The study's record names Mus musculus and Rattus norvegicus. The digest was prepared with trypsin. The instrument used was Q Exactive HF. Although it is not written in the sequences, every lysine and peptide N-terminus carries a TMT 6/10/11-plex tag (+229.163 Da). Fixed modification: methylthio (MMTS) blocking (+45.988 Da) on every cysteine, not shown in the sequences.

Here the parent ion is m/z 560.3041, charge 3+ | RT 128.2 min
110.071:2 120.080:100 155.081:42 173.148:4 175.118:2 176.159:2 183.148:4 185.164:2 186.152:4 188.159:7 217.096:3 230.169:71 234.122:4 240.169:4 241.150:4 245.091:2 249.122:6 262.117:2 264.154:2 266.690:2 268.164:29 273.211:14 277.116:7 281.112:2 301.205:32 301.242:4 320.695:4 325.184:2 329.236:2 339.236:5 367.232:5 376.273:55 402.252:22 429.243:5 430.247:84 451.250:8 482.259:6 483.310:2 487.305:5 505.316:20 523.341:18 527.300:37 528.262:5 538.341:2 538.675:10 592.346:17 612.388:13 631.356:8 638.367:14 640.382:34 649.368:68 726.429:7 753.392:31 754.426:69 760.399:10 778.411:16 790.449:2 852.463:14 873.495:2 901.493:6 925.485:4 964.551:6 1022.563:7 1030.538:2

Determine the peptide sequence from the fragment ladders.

The neutral mass of the precursor (m/z 560.3041, 3+) is 1677.890 Da.

y series read C-terminus first; origin at water plus a proton (19.018):
y1 376.273: +357.255 = K(+229.16)
y2 505.316: +129.043 = E
y3 592.346: +87.030 = S
y4 649.368: +57.022 = G
y5 778.411: +129.043 = E
y6 925.485: +147.074 = F
Between the last y ion and the whole peptide (MH+): 753.41 = a gap of unknown composition

b-ion series, N-terminus onward, starting at 1.007 (a proton):
b1 301.205: +300.198 = A with the terminal +229.16
b2 430.247: +129.042 = E
b3 527.300: +97.053 = P
b4 640.382: +113.082 = L/I
b5 754.426: +114.044 = N
b6 901.493: +147.067 = F
b7 1030.538: +129.045 = E

The matched peptide reads AEPLNFEGSEK and has a calculated mass of 1677.898 Da. The ladders do not distinguish L from I.

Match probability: 99%
Peak annotations:
- 120.080: F immonium
- 230.169: intact tag
- 234.122: internal NF-CO
- 249.122: internal FE-CO
- 262.117: internal NF
- 273.211: a1+
- 277.116: internal FE
- 301.205: b1+
- 325.184: y4++
- 376.273: y1+
- 402.252: a2+
- 430.247: b2+
- 487.305: y2-H2O+
- 505.316: y2+
- 527.300: b3+
- 592.346: y3+
- 612.388: a4+
- 631.356: y4-H2O+
- 640.382: b4+
- 649.368: y4+
- 726.429: a5+
- 754.426: b5+
- 760.399: y5-H2O+
- 778.411: y5+
- 873.495: a6+
- 901.493: b6+
- 925.485: y6+
- 1030.538: b7+